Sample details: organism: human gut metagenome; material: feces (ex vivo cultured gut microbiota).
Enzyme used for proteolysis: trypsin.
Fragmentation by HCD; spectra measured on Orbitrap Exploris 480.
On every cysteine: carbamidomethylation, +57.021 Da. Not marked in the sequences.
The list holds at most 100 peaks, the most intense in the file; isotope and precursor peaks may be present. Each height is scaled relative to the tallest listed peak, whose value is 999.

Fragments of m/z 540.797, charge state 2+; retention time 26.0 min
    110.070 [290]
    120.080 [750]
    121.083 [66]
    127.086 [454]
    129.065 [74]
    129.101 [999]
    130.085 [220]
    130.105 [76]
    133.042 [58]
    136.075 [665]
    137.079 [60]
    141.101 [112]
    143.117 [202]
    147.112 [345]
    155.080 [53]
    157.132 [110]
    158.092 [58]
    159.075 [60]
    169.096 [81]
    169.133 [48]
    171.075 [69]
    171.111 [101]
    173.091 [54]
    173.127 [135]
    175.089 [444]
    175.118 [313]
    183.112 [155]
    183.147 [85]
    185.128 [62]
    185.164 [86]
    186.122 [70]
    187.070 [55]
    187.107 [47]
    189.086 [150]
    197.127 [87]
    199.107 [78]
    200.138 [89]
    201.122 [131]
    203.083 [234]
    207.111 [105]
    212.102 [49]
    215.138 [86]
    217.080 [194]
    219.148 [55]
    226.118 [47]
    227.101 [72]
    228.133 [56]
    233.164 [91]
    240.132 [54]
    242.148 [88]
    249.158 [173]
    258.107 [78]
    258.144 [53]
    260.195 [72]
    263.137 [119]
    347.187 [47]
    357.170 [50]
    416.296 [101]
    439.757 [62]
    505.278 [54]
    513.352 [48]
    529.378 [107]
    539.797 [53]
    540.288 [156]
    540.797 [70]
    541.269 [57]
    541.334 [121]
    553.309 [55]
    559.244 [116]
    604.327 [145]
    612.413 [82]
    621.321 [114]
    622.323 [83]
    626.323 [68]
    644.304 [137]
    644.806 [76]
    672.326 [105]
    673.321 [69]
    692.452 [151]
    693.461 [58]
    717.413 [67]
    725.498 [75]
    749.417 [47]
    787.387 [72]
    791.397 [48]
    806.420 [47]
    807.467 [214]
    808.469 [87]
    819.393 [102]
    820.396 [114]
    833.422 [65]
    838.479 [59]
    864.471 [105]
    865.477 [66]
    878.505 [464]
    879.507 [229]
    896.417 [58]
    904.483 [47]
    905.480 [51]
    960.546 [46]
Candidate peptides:
1) AMADYIIKR (near certain)
Modifications: none
Molecular formula: C48H81N13O13S
Calculated mass: 1079.5798 Da
Measured neutral mass: 1079.579 Da
Explained peaks: 136.075 = imm(Y) | 878.505 = y7 | 175.089 = a2 | 175.118 = y1 | 203.083 = b2 | 879.507 = y7 isotope | 807.467 = y6 | 529.378 = y4 | 416.296 = y3 | 808.469 = y6 isotope | 540.797 = precursor(2+) | 439.757 = y7(2+) | 137.079 = imm(Y) isotope | 158.092 = y1-17 | 505.278 = y8(2+)